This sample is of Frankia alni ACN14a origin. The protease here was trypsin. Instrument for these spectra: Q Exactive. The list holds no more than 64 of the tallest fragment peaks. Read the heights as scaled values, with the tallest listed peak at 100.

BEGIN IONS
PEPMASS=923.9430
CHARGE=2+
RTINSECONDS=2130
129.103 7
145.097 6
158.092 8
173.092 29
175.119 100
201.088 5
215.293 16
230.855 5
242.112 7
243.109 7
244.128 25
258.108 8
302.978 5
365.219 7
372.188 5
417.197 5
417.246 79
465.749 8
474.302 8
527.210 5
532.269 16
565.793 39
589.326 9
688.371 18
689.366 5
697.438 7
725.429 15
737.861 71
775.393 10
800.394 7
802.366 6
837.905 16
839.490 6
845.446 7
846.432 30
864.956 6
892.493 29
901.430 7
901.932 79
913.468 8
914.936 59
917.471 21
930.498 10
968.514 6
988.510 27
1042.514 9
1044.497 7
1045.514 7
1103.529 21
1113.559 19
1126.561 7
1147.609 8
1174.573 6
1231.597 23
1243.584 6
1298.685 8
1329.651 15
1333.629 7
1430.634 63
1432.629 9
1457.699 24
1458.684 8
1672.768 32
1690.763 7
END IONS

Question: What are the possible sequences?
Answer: TAAEGASEAELERDIER
Posterior probability: 99%
Next best: nothing close

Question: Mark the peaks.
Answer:
m/z 175.119: y(1)
m/z 417.246: y(3)
m/z 532.269: y(4)
m/z 688.371: y(5)
m/z 930.498: y(7)
m/z 565.793: y(9)^2
m/z 737.861: y(13)^2
m/z 802.366: y(14)^2
m/z 837.905: y(15)^2
m/z 173.092: b(2)
m/z 244.128: b(3)
m/z 1430.634: b(14)
m/z 1672.768: b(16)
m/z 158.092: y(1)-NH3
m/z 800.394: y(6)-NH3
m/z 913.468: y(7)-NH3
m/z 1042.514: y(8)-NH3
m/z 1113.559: y(9)-NH3
m/z 1329.651: y(11)-NH3
m/z 1457.699: y(13)-NH3
m/z 145.097: a(2)
m/z 914.936: precursor-H2O^2
m/z 201.088: int AE
m/z 258.108: int AEG

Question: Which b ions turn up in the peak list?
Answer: b2, b3, b14 and b16.

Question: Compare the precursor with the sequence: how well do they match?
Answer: The theoretical m/z is 923.9425, which gives an error of +0.5 ppm.

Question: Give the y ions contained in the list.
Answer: y1, y3, y4, y5, y7, y9, y13, y14 and y15.

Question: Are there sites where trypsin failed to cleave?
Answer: Yes, 1: after R13.